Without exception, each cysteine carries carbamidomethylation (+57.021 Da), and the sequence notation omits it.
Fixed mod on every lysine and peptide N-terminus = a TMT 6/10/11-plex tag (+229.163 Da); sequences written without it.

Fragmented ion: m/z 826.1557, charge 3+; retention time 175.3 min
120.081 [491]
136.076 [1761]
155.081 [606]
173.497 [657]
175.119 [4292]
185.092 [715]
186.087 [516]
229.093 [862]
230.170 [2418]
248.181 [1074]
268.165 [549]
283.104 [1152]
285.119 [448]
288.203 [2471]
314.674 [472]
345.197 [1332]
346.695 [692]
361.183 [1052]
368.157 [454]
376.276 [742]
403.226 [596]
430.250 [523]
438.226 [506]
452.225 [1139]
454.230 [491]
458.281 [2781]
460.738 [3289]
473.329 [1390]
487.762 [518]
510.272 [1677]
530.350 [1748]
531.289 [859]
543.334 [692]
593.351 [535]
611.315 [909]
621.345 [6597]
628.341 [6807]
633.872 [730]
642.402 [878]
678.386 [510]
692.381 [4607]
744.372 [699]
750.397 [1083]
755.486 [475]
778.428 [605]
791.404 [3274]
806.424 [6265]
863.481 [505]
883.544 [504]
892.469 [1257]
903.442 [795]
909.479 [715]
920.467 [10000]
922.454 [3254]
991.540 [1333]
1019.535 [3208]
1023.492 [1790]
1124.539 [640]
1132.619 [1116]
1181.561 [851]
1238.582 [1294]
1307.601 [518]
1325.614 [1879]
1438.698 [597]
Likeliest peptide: AELVLQVIDKPSPPQDIR, almost certain
Formula: C106[13C]8H192N26[15N]2O32
Matched intensity: 23%
Bond coverage: 12 of 17
Residues whose order the peaks leave open: A1-E2, V7-D9, P11-P13
Identified fragments: 175.119 (y1) | 230.170 (tag ion) | 288.203 (y2) | 314.674 (y5^2) | 403.226 (y3) | 430.250 (b2) | 454.230 (PQDI internal) | 531.289 (y4) | 543.334 (b3) | 611.315 (y5-NH3) | 628.341 (y5) | 633.872 (y9^2) | 642.402 (b4) | 755.486 (b5) | 883.544 (b6) | 909.479 (y8)

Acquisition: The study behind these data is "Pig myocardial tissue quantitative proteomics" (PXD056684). Sampled organism(s): Sus scrofa domesticus. Experimental condition: strain: Large White; material: myocardial tissue. Digestion was done with trypsin. MS/MS on Orbitrap Fusion, fragmentation by HCD.